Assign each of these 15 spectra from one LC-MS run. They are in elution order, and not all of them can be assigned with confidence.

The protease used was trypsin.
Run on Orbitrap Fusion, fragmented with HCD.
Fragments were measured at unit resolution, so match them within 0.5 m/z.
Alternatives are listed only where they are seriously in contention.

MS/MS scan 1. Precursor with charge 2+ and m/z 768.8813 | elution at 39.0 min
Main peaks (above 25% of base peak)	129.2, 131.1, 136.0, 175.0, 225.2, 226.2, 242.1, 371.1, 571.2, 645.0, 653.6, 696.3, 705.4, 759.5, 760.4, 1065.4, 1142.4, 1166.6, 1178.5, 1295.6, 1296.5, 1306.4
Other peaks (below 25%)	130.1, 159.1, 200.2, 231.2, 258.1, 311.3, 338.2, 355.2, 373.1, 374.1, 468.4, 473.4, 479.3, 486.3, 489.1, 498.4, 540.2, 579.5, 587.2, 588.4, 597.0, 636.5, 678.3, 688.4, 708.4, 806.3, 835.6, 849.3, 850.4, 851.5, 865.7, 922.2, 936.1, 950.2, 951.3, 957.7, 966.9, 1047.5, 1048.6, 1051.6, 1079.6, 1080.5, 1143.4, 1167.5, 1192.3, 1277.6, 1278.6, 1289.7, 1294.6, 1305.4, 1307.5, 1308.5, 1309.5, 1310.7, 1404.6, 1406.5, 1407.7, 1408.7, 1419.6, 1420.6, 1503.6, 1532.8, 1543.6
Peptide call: LQEDESFTNKNIV
Assignment confidence: 0.99
Cleavages seen: 7 of 12 | Precursor neutral mass: 1535.748 Da | Stretches of unproven order: L1-Q2, E5-F7, T8-N9, K10-N11
Interpreted peaks: b2-17 225.2 | y2 231.2 | b2 242.1 | b3 371.1 | y4 473.4 | y5 or a5 587.2 | y6 688.4 | prec-18(2+) 759.5 | b7 849.3 | b9-17 1047.5 | y9 1051.6 | y10 1166.6 | y10 iso1 1167.5 | y11-18 1277.6 | y11-18 iso1 1278.6 | y11 1295.6 | y11 iso1 1296.5 | b11 1306.4 | b11 iso1 1307.5 | y12-17 1406.5 | b12 1419.6

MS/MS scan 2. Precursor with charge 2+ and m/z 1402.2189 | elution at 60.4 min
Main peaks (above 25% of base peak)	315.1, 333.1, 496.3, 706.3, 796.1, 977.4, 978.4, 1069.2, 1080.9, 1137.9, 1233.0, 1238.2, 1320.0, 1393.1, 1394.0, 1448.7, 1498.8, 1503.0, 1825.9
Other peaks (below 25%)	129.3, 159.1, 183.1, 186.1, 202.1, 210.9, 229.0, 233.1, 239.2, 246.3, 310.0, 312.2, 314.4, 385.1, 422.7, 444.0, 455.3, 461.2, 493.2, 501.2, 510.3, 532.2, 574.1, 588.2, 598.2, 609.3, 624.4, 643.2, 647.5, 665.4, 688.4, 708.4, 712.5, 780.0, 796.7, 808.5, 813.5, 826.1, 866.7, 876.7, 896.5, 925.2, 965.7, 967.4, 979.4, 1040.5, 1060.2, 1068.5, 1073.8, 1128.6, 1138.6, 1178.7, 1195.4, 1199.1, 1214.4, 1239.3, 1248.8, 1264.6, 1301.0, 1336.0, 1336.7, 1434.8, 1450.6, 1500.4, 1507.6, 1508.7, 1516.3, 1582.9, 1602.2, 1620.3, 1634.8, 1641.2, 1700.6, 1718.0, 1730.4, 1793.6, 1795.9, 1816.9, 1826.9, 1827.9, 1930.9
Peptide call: SNLVDNTNQVEVLQRDPSSPLYSVK with an M+1 precursor
Assignment confidence: 0.98
Cleavages seen: 12 of 24 | Precursor neutral mass: 2802.423 Da (M+1 peak) | Stretches of unproven order: S1-N2, V4-D5, T7-Q9, V12-D16, P17-S19, S23-K25
Interpreted peaks: b2 202.1 | b3 315.1 | y3 333.1 | y4 496.3 | a5 501.2 | y5 609.3 | b6 643.2 | y6-18 688.4 | y6 706.3 | y9 977.4 | y9 iso1 978.4 | b10-17 1068.5 | y19(2+) 1080.9 | y20(2+) 1137.9 | b11 1214.4 | prec-18(2+) 1393.1 | y15 1718.0 | y16 1816.9 | b16 1825.9 | b16 iso1 1826.9

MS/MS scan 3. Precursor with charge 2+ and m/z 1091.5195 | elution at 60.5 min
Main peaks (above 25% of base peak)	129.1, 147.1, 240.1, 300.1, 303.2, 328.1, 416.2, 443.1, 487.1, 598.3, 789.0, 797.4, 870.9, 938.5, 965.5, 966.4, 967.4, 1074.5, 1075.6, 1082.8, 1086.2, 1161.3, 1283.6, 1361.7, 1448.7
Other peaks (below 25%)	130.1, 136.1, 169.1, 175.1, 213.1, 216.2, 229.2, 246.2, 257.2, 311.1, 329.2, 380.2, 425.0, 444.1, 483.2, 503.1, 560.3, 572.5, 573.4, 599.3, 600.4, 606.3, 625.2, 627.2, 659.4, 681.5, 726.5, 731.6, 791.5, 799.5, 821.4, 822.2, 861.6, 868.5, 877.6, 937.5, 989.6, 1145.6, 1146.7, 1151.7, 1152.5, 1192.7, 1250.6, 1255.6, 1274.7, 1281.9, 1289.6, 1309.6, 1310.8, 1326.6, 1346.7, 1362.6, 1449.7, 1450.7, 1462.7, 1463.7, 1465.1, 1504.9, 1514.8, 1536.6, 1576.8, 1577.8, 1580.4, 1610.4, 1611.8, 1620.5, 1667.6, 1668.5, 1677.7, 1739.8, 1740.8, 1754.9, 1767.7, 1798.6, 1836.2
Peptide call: (fo)-ADIDYNTSEAHTTYGVIGVK
Assignment confidence: 0.85
Competing matches: another sequence or form (prob. 0.15)
Cleavages seen: 15 of 19 | Precursor neutral mass: 2181.024 Da | Stretches of unproven order: A1-I3, T12-Y14
Interpreted peaks: y1-18 129.1 | immonium Y 136.1 | y1 147.1 | y2-17 229.2 | y2 246.2 | a3 300.1 | y3 303.2 | b3 328.1 | y4 416.2 | b4 443.1 | b4 iso1 444.1 | y6 572.5 | b5 606.3 | y13(2+) 681.5 | y15(2+) 789.0 | b7 821.4 | y16(2+) 870.9 | y9 937.5 | y10 1074.5 | prec-18(2+) 1082.8 | y11 1145.6 | y11 iso1 1146.7 | y12 1274.7 | y13 1361.7 | y13 iso1 1362.6 | y14 1462.7 | y14 iso1 1463.7 | y15 1576.8 | b15 1667.6 | b15 iso1 1668.5 | y16 1739.8

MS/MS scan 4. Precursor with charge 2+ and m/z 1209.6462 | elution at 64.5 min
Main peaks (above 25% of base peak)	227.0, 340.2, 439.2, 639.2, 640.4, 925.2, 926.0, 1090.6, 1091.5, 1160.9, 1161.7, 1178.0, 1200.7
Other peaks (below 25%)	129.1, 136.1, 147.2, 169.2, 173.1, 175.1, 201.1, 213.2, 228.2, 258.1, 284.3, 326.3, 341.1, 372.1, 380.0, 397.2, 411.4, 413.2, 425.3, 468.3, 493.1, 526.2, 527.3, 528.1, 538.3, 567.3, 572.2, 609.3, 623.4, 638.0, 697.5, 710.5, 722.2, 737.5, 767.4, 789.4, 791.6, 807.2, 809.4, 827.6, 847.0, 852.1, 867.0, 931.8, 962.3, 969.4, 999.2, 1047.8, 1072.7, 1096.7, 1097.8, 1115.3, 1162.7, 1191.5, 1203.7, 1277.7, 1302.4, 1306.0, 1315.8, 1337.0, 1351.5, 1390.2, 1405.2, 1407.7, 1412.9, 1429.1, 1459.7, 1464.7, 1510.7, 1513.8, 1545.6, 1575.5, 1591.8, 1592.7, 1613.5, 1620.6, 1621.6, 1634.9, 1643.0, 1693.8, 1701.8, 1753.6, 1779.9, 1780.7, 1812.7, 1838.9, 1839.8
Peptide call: LLIVVTSTQ(deam)GEGEPPEEAVALHK
Assignment confidence: 0.50
Competing matches: another sequence or form (prob. 0.50)
Precursor neutral mass: 2417.278 Da
Interpreted peaks: y1-18 129.1 | y1 147.2 | b2 227.0 | y2 284.3 | b3 340.2 | y3 397.2 | a4 411.4 | b4 439.2 | y4 468.3 | b5 538.3 | y5 567.3 | b6 or y12(2+) 639.2 | y7 767.4 | b8-18 809.4 | b8 827.6 | y16(2+) 847.0 | y10 1090.6 | y10 iso1 1091.5 | y21(2+) 1096.7 | prec-18(2+) 1200.7 | b14-18 1407.7 | y15 1591.8 | y15 iso1 1592.7 | y17 1779.9 | b17 1780.7

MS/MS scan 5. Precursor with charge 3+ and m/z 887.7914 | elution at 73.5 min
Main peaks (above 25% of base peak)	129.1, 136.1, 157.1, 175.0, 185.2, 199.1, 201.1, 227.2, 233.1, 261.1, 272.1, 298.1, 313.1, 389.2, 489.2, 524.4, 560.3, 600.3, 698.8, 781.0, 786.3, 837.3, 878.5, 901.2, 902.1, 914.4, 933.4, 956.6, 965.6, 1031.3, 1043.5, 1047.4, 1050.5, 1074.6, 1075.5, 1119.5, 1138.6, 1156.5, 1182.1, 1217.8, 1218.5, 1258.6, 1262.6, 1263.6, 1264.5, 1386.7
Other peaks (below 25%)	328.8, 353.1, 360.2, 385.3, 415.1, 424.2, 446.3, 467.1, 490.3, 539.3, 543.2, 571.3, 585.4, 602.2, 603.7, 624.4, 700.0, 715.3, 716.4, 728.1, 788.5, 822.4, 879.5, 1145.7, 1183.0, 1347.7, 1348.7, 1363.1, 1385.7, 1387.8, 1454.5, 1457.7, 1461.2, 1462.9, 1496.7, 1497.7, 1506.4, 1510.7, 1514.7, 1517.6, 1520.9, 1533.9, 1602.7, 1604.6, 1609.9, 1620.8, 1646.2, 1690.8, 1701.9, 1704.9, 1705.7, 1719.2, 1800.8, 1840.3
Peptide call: ILASQSMQQLPTDMQSTLRELNR with an M+1 precursor
Assignment confidence: 0.99
Cleavages seen: 9 of 22 | Precursor neutral mass: 2660.352 Da (M+1 peak) | Stretches of unproven order: Q8-L10, P11-D13, M14-N22
Interpreted peaks: y1-18 157.1 | y1 175.0 | a2 199.1 | b2 227.2 | b3 298.1 | b4 385.3 | b6 600.3 | y10(2+) 624.4 | y13(2+) 781.0 | y20(3+) 788.5 | y14(2+) or b15(2+) 837.3 | y16-18(2+) 956.6 | y16(2+) 965.6 | y17(2+) 1031.3 | y18(2+) 1074.6 | y19(2+) 1138.6 | y20(2+) 1182.1 | y21(2+) 1217.8

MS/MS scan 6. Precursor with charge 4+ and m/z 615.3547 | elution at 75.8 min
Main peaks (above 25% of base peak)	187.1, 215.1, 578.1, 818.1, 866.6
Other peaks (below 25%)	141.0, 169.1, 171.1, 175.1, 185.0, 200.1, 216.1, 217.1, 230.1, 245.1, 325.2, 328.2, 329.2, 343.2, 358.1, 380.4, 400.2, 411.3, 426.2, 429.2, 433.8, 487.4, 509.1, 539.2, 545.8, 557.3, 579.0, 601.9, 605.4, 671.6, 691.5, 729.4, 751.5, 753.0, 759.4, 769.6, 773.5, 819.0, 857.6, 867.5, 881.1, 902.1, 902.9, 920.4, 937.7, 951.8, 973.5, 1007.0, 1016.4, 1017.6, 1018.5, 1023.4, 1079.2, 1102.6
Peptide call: TLLTQVAPPGVTAHVVDVAK(ac)MIR
Assignment confidence: 0.60
Competing matches: another sequence or form (prob. 0.40)
Precursor neutral mass: 2457.390 Da
Interpreted peaks: y1 175.1 | a2 187.1 | b2 215.1 | b3 328.2 | b6(2+) 329.2 | y6(2+) 380.4 | b4-18 411.3 | b4 429.2 | y15(3+) 545.8 | b5 557.3 | y16(3+) 578.1 | y10(2+) 605.4 | y12(2+) 691.5 | y6 759.4 | y14(2+) 769.6 | y15(2+) 818.1 | y16(2+) 866.6 | y17(2+) 902.1 | y18(2+) 951.8 | y8 973.5

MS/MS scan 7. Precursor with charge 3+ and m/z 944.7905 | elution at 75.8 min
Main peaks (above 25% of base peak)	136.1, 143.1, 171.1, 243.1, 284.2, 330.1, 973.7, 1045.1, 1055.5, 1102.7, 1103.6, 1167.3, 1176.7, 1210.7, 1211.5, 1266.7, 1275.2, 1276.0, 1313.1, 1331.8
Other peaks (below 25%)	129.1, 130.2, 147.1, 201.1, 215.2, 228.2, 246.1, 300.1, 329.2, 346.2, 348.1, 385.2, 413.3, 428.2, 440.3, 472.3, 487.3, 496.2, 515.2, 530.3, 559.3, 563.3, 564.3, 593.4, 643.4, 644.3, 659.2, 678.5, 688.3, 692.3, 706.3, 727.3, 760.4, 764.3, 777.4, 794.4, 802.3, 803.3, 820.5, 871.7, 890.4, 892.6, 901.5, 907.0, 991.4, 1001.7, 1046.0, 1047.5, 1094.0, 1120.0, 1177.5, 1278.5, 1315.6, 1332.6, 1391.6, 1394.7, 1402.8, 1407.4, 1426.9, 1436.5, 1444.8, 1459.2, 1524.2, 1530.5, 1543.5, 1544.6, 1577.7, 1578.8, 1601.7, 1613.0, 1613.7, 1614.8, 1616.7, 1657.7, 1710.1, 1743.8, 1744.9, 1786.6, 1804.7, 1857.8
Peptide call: AVIESEN(deam)SAERDQLLENLQEGMEVK
Assignment confidence: 0.90
Cleavages seen: 18 of 24 | Precursor neutral mass: 2831.350 Da | Stretches of unproven order: A1-V2, A9-E10, R11-D12, N17-L18, G21-E23
Interpreted peaks: y1-18 129.1 | a2 143.1 | y1 147.1 | b2 171.1 | y2-18 228.2 | y2 246.1 | b3 284.2 | a4 385.2 | b4 413.3 | a5 472.3 | y5 563.3 | y5 iso1 564.3 | y6 692.3 | b7-17 727.3 | y7-18 802.3 | y7-17 or a8 803.3 | y7 820.5 | y15-18(2+) 892.6 | y15(2+) 901.5 | y17(2+) 1001.7 | y18(2+) 1045.1 | y9 1047.5 | y19(2+) 1102.7 | y20(2+) 1167.3 | y10 1176.7 | y10 iso1 1177.5 | y21(2+) 1210.7 | y22(2+) 1275.2 | y23(2+) 1331.8 | y12 1402.8 | y13 1530.5 | b14 1543.5 | b14 iso1 1544.6

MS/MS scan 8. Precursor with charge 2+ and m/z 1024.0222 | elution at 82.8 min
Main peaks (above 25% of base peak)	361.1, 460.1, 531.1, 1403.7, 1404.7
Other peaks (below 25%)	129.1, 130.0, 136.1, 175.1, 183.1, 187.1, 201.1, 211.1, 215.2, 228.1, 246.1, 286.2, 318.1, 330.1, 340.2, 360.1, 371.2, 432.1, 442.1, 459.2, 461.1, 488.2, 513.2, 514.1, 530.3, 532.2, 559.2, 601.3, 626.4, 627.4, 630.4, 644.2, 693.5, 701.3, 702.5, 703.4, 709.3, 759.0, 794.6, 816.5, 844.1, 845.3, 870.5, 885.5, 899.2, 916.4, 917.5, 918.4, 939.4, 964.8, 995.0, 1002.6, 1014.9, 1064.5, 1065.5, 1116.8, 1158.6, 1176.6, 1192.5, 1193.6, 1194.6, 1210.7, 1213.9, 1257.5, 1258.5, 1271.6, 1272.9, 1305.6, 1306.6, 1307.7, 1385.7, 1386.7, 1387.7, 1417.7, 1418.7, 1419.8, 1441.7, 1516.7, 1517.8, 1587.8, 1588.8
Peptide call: (carb)-SDDVALPLEFTDAAANKVK
Assignment confidence: 0.80
Competing matches: another sequence or form (prob. 0.20)
Precursor neutral mass: 2046.030 Da
Interpreted peaks: y1-18 129.1 | b3 361.1 | a4 432.1 | b4-18 442.1 | y9(2+) 459.2 | b4 460.1 | b4 iso1 461.1 | y4 488.2 | b5-18 513.2 | b5 531.1 | b5 iso1 532.2 | y5 559.2 | y6 630.4 | b6 644.2 | y7 701.3 | y13(2+) 702.5 | y14(2+) 759.0 | y8 816.5 | y9 917.5 | y9 iso1 918.4 | y10 1064.5 | y10 iso1 1065.5 | y11-17 1176.6 | y11 1193.6 | y11 iso1 1194.6 | y12 1306.6 | y12 iso1 1307.7 | y13-18 1385.7 | y13-17 1386.7 | y13-17 iso1 1387.7 | y13 1403.7 | y13 iso1 1404.7 | b13 1417.7 | b13 iso1 1418.7 | y14 1516.7 | y14 iso1 1517.8 | y15 1587.8 | y15 iso1 1588.8

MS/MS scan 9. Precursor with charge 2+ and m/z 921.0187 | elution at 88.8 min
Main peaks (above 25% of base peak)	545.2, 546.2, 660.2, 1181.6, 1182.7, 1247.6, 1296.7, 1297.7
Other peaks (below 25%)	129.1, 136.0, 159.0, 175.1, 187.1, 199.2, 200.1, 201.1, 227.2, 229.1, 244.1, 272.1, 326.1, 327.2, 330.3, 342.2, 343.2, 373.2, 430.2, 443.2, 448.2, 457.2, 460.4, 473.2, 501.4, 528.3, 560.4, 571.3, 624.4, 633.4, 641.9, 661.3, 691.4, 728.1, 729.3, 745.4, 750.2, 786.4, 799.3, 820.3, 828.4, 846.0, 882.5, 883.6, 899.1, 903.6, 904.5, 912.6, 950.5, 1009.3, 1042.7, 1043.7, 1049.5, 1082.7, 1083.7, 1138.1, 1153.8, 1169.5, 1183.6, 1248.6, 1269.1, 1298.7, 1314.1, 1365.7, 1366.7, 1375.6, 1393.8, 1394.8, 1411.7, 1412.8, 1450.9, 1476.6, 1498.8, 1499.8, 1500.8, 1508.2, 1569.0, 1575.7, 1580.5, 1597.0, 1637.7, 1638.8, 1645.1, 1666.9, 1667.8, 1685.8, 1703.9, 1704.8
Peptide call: WRSN(deam)DVSLPILVLTAR
Assignment confidence: 0.99
Cleavages seen: 9 of 15 | Precursor neutral mass: 1840.023 Da | Stretches of unproven order: W1-R2, S7-L8, P9-I10, L11-V12, L13-A15
Interpreted peaks: y1 175.1 | y2-17 229.1 | b2-17 326.1 | b3 430.2 | y4-17 443.2 | y4 460.4 | b4 545.2 | b4 iso1 546.2 | b5 660.2 | b5 iso1 661.3 | b7-18 828.4 | y8 882.5 | y8 iso1 883.6 | y10 1082.7 | y10 iso1 1083.7 | b10 1169.5 | y11 1181.6 | y11 iso1 1182.7 | y12 1296.7 | y12 iso1 1297.7 | y13-18 1393.8 | y13 1411.7 | y13 iso1 1412.8 | y14 1498.8 | b15 1666.9 | b15 iso1 1667.8

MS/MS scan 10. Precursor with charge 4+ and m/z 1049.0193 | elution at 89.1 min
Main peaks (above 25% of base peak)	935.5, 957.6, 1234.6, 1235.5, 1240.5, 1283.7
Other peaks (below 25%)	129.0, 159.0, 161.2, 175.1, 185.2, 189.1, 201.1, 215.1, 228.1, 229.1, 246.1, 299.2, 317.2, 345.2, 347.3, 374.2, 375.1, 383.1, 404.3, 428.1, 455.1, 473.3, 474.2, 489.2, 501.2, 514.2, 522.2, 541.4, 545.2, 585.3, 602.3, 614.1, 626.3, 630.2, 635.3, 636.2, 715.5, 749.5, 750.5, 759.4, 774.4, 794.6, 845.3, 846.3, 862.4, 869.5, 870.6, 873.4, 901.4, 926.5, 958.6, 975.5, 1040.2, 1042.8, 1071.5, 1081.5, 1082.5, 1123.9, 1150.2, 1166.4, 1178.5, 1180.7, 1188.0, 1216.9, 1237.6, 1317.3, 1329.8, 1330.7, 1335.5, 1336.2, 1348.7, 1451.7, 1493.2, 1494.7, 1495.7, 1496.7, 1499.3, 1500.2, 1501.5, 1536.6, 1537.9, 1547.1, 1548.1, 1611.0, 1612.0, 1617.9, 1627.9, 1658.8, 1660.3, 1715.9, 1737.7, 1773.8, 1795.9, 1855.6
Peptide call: STGVEASIQVKPSYGLTDSEIASMIKDSMSYAEQDVKAR with an M+1 precursor
Assignment confidence: 0.98
Cleavages seen: 17 of 38 | Precursor neutral mass: 4192.048 Da (M+1 peak) | Stretches of unproven order: S1-T2, G3-V4, E5-A6, P12-L16, D18-I25, D27-M29, S30-A32, E33-D35, K37-A38
Interpreted peaks: a2 161.2 | y1 175.1 | b2 189.1 | b3-18 or y2-18 228.1 | b4 345.2 | y3 374.2 | y4 473.3 | b6 545.2 | y13(2+) 750.5 | y7 845.3 | b9 873.4 | y31(3+) 1150.2 | y10 1166.4 | y32(3+) 1188.0 | y33(3+) 1216.9 | y34-18(3+) or b35-18(3+) 1234.6 | y22(2+) 1237.6 | y37(3+) or y24-18(2+) 1335.5 | y28-18(2+) 1537.9 | y28(2+) 1547.1 | y29(2+) 1611.0 | b16 1617.9 | y14 1627.9 | y30(2+) 1660.3

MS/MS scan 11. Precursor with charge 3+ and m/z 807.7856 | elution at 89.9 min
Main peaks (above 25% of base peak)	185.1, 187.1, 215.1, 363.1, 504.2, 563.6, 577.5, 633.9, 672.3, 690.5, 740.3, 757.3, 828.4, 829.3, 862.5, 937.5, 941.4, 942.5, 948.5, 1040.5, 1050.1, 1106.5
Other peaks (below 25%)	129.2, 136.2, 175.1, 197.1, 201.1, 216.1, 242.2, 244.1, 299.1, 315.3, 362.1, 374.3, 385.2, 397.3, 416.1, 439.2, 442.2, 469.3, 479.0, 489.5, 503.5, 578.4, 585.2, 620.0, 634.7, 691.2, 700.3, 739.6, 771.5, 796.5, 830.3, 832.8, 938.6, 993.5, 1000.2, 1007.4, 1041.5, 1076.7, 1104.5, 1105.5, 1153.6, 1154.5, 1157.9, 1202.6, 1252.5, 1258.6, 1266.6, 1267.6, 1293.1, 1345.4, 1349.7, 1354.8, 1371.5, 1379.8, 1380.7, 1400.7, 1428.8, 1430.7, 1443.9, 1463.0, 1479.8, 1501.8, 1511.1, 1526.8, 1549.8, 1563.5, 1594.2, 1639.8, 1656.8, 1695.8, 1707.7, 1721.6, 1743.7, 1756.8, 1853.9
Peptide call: ERHQIVEN(deam)FLLVLGVSPEIAR with an M+1 precursor
Assignment confidence: 0.80
Competing matches: ERHQ(deam)IVENFLLVLGVSPEIAR with an M+1 precursor (prob. 0.05)
Precursor neutral mass: 2420.335 Da (M+1 peak)
Interpreted peaks for the leading candidate: y1 175.1 | b8(2+) 504.2 | y11(2+) 577.5 | y5 585.2 | y12(2+) 633.9 | y6 672.3 | b11(2+) 690.5 | b12(2+) 740.3 | y7 771.5 | y8 828.4 | y8 iso1 829.3 | y9 941.4 | b8 1007.4 | y10 1040.5 | y10 iso1 1041.5 | y11 1153.6 | b9 1154.5 | y12 1266.6 | b11 1380.7 | b12 1479.8

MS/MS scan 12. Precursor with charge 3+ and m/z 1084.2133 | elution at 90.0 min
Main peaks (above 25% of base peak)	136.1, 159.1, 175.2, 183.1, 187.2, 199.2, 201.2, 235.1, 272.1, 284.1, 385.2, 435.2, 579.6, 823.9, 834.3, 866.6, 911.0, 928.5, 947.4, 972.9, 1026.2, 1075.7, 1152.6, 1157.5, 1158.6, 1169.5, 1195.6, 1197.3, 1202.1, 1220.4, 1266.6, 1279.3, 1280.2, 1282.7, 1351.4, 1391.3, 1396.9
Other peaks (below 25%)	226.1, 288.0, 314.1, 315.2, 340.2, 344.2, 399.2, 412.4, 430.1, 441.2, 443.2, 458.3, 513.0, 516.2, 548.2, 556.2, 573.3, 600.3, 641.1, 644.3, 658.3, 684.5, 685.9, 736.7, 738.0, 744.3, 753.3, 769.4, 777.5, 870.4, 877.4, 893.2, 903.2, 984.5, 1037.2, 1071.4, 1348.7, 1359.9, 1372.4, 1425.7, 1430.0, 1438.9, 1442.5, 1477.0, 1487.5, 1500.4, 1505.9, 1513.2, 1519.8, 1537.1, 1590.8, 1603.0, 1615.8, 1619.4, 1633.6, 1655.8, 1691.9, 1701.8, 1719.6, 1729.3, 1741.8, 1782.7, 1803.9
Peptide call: AYAEIWLDQEKVATTDEEPILGQTYLPR with an M+1 precursor
Assignment confidence: 0.75
Competing matches: AYAEIWLDQ(deam)EKVATTDEEPILGQTYLPR (prob. 0.10); another sequence or form (prob. 0.15)
Precursor neutral mass: 3249.618 Da (M+1 peak)
Interpreted peaks for the leading candidate: immonium Y 136.1 | immonium W 159.1 | y1 175.2 | b2 235.1 | y2 272.1 | b3-18 288.0 | y3 385.2 | b4 435.2 | b5 or y4 548.2 | y10(2+) 579.6 | y7 834.3 | y8 947.4 | y10 1157.5 | y10 iso1 1158.6 | y21(2+) 1202.1 | a15 1691.9 | b15-18 1701.8 | y16 1803.9

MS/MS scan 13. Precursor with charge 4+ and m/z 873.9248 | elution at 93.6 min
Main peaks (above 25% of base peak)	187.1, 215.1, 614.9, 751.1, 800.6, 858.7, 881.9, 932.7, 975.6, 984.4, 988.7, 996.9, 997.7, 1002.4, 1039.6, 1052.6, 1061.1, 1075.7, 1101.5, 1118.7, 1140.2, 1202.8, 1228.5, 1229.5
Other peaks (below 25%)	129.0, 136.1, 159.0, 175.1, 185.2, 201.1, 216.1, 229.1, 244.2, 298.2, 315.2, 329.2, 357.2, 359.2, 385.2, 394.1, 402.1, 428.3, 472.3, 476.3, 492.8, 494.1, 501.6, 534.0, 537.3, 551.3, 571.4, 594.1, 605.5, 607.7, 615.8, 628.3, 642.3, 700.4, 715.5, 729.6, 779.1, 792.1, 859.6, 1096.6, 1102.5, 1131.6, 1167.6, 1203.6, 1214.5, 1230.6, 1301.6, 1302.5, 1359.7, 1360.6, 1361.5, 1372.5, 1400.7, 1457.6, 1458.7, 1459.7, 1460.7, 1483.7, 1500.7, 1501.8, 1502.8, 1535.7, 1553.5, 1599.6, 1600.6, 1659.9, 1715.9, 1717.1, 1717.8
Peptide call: ESWQDKVEVLSAGADDYVTK(carb)PFHIEEVMAR
Assignment confidence: 0.90
Cleavages seen: 17 of 29 | Precursor neutral mass: 3491.670 Da | Stretches of unproven order: E1-K6, V7-E8, A14-D16, H23-E26, M28-A29
Interpreted peaks: immonium Y 136.1 | immonium W 159.0 | y1 175.1 | y2-17 229.1 | y3-18 359.2 | b3-18 385.2 | y4 476.3 | y8(2+) or b8-18(2+) 492.8 | b9(2+) 551.3 | b10(2+) 607.7 | y10(2+) 614.9 | b5-18 628.3 | y11(2+) 700.4 | b13(2+) 715.5 | b14(2+) or y12(2+) 751.1 | y13(2+) 800.6 | y14(2+) 881.9 | y8 984.4 | y16(2+) or b18(2+) 996.9 | b8 1002.4 | b27(3+) 1039.6 | y18(2+) 1061.1 | y19(2+) 1096.6 | b9 1101.5 | b9 iso1 1102.5 | y9 1131.6 | y20(2+) 1140.2 | b10 1214.5 | y10 1228.5 | y10 iso1 1229.5 | b11 1301.6 | b11 iso1 1302.5 | y24(2+) 1360.6 | b12 1372.5 | y12 1500.7 | y12 iso1 1501.8

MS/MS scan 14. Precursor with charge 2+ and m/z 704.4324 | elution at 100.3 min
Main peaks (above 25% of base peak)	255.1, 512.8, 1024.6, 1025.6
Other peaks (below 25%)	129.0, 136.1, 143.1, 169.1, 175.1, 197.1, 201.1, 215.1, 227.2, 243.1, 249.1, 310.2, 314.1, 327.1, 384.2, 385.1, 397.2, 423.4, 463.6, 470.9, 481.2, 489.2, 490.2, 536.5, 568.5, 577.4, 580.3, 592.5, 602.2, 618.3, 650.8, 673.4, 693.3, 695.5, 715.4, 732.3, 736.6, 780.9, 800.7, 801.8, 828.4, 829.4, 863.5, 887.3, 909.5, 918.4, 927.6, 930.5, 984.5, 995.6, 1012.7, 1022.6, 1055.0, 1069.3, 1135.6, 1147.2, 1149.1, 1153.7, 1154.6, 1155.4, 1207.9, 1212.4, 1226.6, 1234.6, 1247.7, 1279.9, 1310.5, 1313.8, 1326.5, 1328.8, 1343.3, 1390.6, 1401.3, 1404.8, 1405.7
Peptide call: (fo)-LLEPVLLLGKER
Assignment confidence: 0.85
Competing matches: another sequence or form (prob. 0.15)
Cleavages seen: 8 of 11 | Protein match: Small ribosomal subunit protein uS9 (Rps16, P14131) | Precursor neutral mass: 1406.850 Da | Stretches of unproven order: L1-L2, G9-E11
Interpreted peaks: y1 175.1 | a2 227.2 | b2 255.1 | b3 384.2 | b3 iso1 385.1 | b4 481.2 | y4 489.2 | y4 iso1 490.2 | y9(2+) 512.8 | y10-18(2+) 568.5 | y10(2+) 577.4 | b5 580.3 | y5 602.2 | b6 693.3 | prec-18(2+) 695.5 | y6 715.4 | y7 828.4 | y7 iso1 829.4 | y8-18 909.5 | y8 927.6 | y9 1024.6 | y9 iso1 1025.6 | y10-18 1135.6 | y10 1153.7 | y10 iso1 1154.6

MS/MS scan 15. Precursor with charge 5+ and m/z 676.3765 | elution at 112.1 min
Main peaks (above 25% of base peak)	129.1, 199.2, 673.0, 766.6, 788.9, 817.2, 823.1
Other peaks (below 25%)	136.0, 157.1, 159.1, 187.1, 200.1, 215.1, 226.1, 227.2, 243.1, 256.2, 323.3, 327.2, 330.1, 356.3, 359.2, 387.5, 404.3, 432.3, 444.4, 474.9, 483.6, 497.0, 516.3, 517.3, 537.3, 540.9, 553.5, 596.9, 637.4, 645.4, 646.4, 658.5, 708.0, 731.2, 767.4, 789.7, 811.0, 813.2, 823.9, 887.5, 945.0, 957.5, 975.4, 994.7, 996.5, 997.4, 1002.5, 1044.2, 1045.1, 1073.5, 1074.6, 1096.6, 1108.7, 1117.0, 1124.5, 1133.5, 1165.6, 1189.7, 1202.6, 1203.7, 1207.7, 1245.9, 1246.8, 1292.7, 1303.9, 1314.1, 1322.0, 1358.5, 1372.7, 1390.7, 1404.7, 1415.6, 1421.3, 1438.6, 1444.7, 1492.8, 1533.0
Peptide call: unidentified
Precursor neutral mass: 3376.846 Da